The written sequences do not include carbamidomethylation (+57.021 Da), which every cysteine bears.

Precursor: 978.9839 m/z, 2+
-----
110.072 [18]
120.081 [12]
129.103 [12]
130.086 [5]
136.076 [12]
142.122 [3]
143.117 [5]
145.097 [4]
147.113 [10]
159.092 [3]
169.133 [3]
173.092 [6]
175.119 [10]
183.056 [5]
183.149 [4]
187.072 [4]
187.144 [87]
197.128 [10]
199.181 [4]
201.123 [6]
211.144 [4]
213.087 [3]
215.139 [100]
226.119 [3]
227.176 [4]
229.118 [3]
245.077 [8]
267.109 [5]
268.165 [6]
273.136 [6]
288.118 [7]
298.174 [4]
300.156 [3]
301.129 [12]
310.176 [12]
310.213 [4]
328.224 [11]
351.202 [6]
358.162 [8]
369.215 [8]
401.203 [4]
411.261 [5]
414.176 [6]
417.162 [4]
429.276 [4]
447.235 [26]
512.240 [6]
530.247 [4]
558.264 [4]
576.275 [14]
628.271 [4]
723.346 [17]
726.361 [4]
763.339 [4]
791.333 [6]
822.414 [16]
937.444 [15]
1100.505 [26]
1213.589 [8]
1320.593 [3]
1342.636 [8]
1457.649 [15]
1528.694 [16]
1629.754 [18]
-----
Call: TLITADELYDVFEHYK (99%)
PTMs: none
Error: +0.8 ppm
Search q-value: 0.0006
Measured neutral mass: 1955.953 Da
Order taken from the database: T1-L2
Ion assignments: 215.14 b2, 187.14 a2, 1100.51 y8, 447.24 y3, 110.07 H immonium, 1629.75 y13, 723.35 y5, 1528.69 y12, 822.41 y6, 937.44 y7, 1457.65 y11, 576.28 y4, 136.08 Y immonium, 301.13 int(HY), 129.10 y1-H2O, 120.08 F immonium, 310.18 y2, 328.22 b3, 147.11 y1, 197.13 b2-H2O, 1342.64 y10, 245.08 int(DE), 358.16 int(DEL), 1213.59 y9, 288.12 int(TAD), 273.14 int(HY-CO), 414.18 int(FEH), 173.09 int(TA), 130.09 y1-NH3, 267.11 int(EH), 411.26 b4-H2O, 310.21 b3-H2O, 227.18 int(LI), 199.18 int(LI-CO), 429.28 b4, 417.16 int(TADE), 558.26 y4-H2O, 145.10 int(TA-CO), 401.20 int(ITAD), 726.36 b7-H2O, 187.07 int(AD)

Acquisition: Organisms in this study: Spodoptera frugiperda and Trichoplusia ni. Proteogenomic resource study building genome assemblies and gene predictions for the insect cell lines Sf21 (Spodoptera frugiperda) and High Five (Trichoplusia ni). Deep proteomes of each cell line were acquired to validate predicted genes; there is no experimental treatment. Experimental condition: strain: Sf21; material: cells; extract: tryptic peptides, high pH reversed-phase prefractionated; method: MaxQuant Andromeda peak list, HCD FTMS. Proteolysis was carried out with trypsin. The software merged each recognised isotope cluster into one peak at charge 1.